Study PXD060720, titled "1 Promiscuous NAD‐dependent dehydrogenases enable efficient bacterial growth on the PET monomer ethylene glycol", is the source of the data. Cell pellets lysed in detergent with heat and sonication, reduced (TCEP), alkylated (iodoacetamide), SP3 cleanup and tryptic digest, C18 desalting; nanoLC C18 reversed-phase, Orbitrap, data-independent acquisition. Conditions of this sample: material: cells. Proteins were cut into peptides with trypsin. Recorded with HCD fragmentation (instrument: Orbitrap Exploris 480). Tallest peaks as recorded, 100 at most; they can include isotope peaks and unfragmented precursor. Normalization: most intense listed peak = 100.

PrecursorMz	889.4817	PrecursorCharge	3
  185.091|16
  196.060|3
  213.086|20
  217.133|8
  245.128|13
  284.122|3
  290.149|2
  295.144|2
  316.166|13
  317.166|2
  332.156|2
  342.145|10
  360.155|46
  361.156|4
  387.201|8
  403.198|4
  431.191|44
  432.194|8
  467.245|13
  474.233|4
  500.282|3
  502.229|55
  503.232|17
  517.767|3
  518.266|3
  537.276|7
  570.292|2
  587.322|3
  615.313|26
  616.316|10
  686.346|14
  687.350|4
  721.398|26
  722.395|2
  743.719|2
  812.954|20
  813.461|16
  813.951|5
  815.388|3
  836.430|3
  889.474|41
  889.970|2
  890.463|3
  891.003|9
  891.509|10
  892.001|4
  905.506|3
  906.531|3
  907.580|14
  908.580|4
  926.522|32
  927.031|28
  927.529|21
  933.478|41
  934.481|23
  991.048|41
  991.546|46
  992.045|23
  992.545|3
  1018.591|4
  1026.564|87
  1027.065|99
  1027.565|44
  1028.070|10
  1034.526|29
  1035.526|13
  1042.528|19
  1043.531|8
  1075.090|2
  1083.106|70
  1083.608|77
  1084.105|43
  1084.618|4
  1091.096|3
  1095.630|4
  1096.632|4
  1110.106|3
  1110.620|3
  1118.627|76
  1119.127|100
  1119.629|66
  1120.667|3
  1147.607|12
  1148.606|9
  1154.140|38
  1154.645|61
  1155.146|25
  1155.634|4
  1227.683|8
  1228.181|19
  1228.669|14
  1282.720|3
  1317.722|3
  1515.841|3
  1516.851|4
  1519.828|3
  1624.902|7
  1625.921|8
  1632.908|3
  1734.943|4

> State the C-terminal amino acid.
R, that is, arginine.

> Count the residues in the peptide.
The peptide is 26 residues long.

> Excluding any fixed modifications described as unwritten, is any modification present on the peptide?
Negative.

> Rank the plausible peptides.
DPFAALAEARPPLGLITPDALFGASR
Posterior probability: 99%

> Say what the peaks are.
185.091 is a2, 213.086 is b2, 245.128 is y2-NH3, 284.122 is internal PDA, 290.149 is internal FAA, 316.166 is y3-NH3, 317.166 is y3-NH3 iso1, 332.156 is a3, 342.145 is b3-H2O, 360.155 is b3, 361.156 is b3 iso1, 387.201 is internal PFAA, 403.198 is a4, 431.191 is b4, 432.194 is b4 iso1, 467.245 is y9^2, 474.233 is a5, 502.229 is b5, 503.232 is b5 iso1, 517.767 is y10^2, 518.266 is y10^2 iso1, 537.276 is y5, 570.292 is b11^2, 587.322 is a6, 615.313 is b6, 616.316 is b6 iso1, 686.346 is b7, 687.350 is b7 iso1, 721.398 is y7, 722.395 is y7 iso1, 812.954 is y16^2, 813.461 is y16^2 iso1, 815.388 is b8, 836.430 is y8, 926.522 is y18^2, 927.031 is y18^2 iso1, 927.529 is y18^2 iso2, 933.478 is y9, 934.481 is y9 iso1, 991.048 is y19^2, 991.546 is y19^2 iso1, 992.045 is y19^2 iso2, 992.545 is y19^2 iso3, 1026.564 is y20^2, 1027.065 is y20^2 iso1, 1027.565 is y20^2 iso2, 1028.070 is y20^2 iso3, 1034.526 is y10, 1035.526 is y10 iso1, 1042.528 is b10, 1043.531 is b10 iso1, 1083.106 is y21^2, 1083.608 is y21^2 iso1, 1084.105 is y21^2 iso2, 1110.106 is y22-NH3^2, 1118.627 is y22^2, 1119.127 is y22^2 iso1, 1119.629 is y22^2 iso2, 1147.607 is y11, 1148.606 is y11 iso1, 1154.140 is y23^2, 1154.645 is y23^2 iso1, 1155.146 is y23^2 iso2, 1227.683 is y24^2, 1228.181 is y24^2 iso1, 1317.722 is y13, 1519.828 is b15, 1624.902 is y16, 1632.908 is b16

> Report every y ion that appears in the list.
y5, y7, y8, y9, y10, y11, y13, y16, y18, y19, y20, y21, y22, y23 and y24.

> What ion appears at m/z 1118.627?
Identity of m/z 1118.627: y22^2 - the last 22 residues (ALAEARPPLGLITPDALFGASR), charge 2+.